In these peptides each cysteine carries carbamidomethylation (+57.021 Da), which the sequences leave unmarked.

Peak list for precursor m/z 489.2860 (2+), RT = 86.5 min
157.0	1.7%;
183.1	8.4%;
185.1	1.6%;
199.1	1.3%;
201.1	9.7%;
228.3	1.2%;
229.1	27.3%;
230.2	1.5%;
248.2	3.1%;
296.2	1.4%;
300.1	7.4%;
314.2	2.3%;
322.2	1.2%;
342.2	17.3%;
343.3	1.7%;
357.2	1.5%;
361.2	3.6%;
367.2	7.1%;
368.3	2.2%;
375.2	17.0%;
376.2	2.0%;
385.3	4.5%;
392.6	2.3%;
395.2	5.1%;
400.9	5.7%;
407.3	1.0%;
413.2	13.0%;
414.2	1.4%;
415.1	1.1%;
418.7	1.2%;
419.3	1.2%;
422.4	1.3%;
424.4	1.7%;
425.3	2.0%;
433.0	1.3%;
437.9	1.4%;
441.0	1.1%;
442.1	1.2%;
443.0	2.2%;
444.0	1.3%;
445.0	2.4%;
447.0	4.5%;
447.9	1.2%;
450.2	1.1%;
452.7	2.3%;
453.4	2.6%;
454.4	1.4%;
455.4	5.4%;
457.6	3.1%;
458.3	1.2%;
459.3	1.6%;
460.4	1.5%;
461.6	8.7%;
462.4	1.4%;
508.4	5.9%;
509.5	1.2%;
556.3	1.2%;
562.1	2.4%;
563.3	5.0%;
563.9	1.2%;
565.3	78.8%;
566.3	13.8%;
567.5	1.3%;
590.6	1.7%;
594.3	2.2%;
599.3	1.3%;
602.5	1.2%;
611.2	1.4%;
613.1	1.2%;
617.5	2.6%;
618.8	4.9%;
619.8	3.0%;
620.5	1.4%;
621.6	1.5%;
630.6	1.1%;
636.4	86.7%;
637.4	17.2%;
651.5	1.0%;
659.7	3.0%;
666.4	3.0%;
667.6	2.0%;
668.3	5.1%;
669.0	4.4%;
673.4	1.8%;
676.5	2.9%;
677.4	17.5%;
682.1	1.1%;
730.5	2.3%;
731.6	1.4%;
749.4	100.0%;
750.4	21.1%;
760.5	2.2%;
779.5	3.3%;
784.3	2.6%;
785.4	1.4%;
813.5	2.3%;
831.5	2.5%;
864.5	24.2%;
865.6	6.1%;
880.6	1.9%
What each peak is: y2 at 248.2 | y3 at 361.2 | y4 at 508.4 | y5 at 565.3 | y6 at 636.4 | y7 at 749.4 | y7(2+) at 375.2 | y8 at 864.5 | b2 at 229.1 | b3 at 342.2 | b4 at 413.2 | b7 at 730.5 | b8 at 831.5 | b4-H2O at 395.2 | b8-H2O at 813.5 | a2 at 201.1 | a3 at 314.2 | a4 at 385.3 | b4 isotope at 414.2 | y4 isotope at 509.5 | y5 isotope at 566.3 | y6 isotope at 637.4 | b7 isotope at 731.6 | y7 isotope at 750.4 | y8 isotope at 865.6
Best match: IDIAGFLTK, probability 0.99
Elemental formula: C46H76N10O13
Protein match: Lipoprotein (mhp436, Q600L9)
Precursor neutral mass: 976.557 Da
Order not shown by the fragments: none

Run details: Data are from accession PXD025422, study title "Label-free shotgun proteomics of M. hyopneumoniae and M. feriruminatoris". Species listed for the study: Mesomycoplasma hyopneumoniae 232 and Mycoplasma feriruminatoris. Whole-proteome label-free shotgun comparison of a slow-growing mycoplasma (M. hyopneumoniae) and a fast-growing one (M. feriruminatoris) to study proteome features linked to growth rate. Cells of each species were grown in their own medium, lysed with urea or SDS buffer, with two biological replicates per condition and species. Washed cell pellets lysed in urea or SDS (FASP) buffer, reduced, alkylated, digested with Lys-C then trypsin, C18 desalted; nanoLC C18 120 min gradient on LTQ-Orbitrap Velos Pro, positive DDA top-20 CID. Conditions of this sample: strain: 232; material: cells; medium: Hayflick medium without glucose with 0.5% sodium pyruvate; time: 48 h growth. Digestion protease: trypsin. The mass spectrometer used was LTQ Orbitrap Velos, with CID as the fragmentation method. Fragments were measured at unit resolution, so match them within 0.5 m/z.